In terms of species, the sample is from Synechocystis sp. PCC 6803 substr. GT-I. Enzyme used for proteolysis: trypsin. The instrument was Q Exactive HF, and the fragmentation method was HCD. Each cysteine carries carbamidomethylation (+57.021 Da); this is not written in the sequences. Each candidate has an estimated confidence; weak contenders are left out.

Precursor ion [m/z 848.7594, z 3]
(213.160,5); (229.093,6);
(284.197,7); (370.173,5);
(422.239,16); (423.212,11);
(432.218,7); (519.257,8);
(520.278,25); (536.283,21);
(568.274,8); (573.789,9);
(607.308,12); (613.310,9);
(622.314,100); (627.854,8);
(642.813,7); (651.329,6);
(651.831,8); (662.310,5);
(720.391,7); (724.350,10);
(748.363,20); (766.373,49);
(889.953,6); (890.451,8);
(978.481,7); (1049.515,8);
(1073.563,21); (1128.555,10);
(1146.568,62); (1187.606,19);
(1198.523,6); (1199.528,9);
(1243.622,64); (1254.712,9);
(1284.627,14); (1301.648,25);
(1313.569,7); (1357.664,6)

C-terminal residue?
Lysine, written K.

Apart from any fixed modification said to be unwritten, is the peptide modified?
No, there is none to report.

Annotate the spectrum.
520.278,y4
607.308,y5 +S
720.391,y6 +L
978.481,y8 +EE
1049.515,y9 +A
1146.568,y10 +P
573.789,y10^2
1243.622,y11 +P
622.314,y11^2
1357.664,y12 +N
889.953,y16^2
370.173,b4
568.274,b6 +PT
766.373,b8 +PT
1073.563,b11 +PPI
1187.606,b12 +N
1301.648,b13 +N
1128.555,y10-18
613.310,y11-18^2
748.363,b8-18
1284.627,b13-17
229.093,int(NN)
422.239,int(PPIN)
536.283,int(PPINN)
890.451,y16^2+i

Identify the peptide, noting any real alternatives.
1. SPQGPTPTPPINNPPAEELSPFEK [good]

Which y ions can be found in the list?
y4, y5, y6, y8, y9, y10, y11, y12 and y16.

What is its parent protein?
Sll1384 protein (sll1384, P74157), residues 186 to 209.

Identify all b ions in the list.
b4, b6, b8, b11, b12 and b13.